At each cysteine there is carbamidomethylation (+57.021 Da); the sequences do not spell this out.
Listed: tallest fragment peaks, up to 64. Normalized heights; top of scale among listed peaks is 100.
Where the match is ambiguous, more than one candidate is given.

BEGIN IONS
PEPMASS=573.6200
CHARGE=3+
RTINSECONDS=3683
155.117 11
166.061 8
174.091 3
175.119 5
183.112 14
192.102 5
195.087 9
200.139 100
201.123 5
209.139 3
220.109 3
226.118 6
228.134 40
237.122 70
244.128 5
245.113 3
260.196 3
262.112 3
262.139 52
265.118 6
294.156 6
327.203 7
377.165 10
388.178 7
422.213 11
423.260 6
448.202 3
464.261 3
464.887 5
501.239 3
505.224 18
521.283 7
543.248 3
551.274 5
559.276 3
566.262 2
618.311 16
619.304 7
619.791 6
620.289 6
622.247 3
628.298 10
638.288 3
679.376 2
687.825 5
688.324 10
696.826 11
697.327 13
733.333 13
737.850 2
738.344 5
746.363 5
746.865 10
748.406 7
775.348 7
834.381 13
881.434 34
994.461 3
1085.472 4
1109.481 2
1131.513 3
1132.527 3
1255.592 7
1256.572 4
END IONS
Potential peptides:
#1 NIVHGINHTDIGADDK, probability 0.99
Modified residues: none | Chemical formula: C72H115N23O26 | Matched intensity: 64% | Cleavages seen: 13 of 15 | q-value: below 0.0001 | Organism: Pseudomonas aeruginosa | Residues whose order the peaks leave open: N1-I2, D15-K16
Peak assignments: internal HG (195.087), a(2) (200.139), b(2) (228.134), y(2)-H2O (244.128), y(2)-NH3 (245.113), y(2) (262.139), internal VHG (294.156), b(3) (327.203), y(3) (377.165), internal HGIN (422.213), y(4) (448.202), b(4) (464.261), y(13)+++ (464.887), y(5) (505.224), b(5) (521.283), y(10)++ (543.248), b(10)++ (551.274), y(6) (618.311), y(12)-NH3++ (619.791), y(12)-NH3++ iso1 (620.289), y(12)++ (628.298), y(13)-H2O++ (687.825), y(13)-NH3++ (688.324), y(13)++ (696.826), y(13)++ iso1 (697.327), y(7) (733.333), y(14)-NH3++ (737.850), y(14)++ (746.363), y(14)++ iso1 (746.865), b(7) (748.406), y(8) (834.381), y(10) (1085.472), y(12) (1255.592)

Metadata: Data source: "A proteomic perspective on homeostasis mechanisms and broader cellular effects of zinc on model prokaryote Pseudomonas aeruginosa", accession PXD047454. Derived from Pseudomonas aeruginosa PAO1. The sample: material: cells; medium: M9 minimal medium; time: 16 h (mid-log phase). Digestion enzyme: trypsin. Acquired on Q Exactive.